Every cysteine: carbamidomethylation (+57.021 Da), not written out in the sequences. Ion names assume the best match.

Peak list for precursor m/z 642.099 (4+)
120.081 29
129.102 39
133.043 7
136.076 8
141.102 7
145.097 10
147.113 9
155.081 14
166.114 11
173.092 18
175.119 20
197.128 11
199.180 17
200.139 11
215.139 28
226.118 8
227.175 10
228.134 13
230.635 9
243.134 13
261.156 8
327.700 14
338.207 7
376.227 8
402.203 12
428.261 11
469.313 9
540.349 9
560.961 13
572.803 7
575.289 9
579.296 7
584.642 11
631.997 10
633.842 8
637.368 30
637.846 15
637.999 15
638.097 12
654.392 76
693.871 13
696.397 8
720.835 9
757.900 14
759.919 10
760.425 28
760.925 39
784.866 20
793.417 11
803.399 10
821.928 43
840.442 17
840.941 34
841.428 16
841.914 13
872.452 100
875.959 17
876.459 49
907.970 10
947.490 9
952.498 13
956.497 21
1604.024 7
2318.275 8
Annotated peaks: internal-AT-CO at 145.10, internal-AT-H2O at 155.08, y2(2+) at 166.11, internal-AT at 173.09, y1 at 175.12, internal-LL-CO at 199.18, internal-LN-CO at 200.14, internal-LL at 227.18, internal-LN at 228.13, y3(2+) at 230.64, b6(2+) at 327.70, b7(2+) at 376.23, y6(2+) at 402.20, b4 at 469.31, b5 at 540.35, y9(2+) at 572.80, y4 at 575.29, b6-NH3 at 637.37, precursor-NH3(4+) at 637.85, y16(3+) at 638.00, precursor-NH3(4+) iso1 at 638.10, b6 at 654.39, y10(2+) at 693.87, y11(2+) at 757.90, y12(2+) at 793.42, y6 at 803.40, y13(2+) at 821.93, y14(2+) at 872.45, y15(2+) at 907.97, y16-H2O(2+) at 947.49, y16(2+) at 956.50
Candidate sequences:
1) KLNIANPATGAQK(+114.04)LLDIDDERR, probability 99%
PTMs: a diglycine remnant of ubiquitin on K13
Share of listed intensity explained: 53%
Backbone bonds with an ion: 15 of 21
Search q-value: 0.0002
Neutral mass: 2564.367 Da

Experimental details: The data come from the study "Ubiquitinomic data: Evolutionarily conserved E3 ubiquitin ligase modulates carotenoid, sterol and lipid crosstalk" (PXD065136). This one is from Phaffia rhodozyma. Sample details: strain: CBS 6938; genotype: wild type; material: cells; time: 12 h culture; extract: K-ε-GG ubiquitin remnant peptide enrichment. Enzyme used for proteolysis: trypsin. Data were collected with HCD fragmentation on Q Exactive HF-X.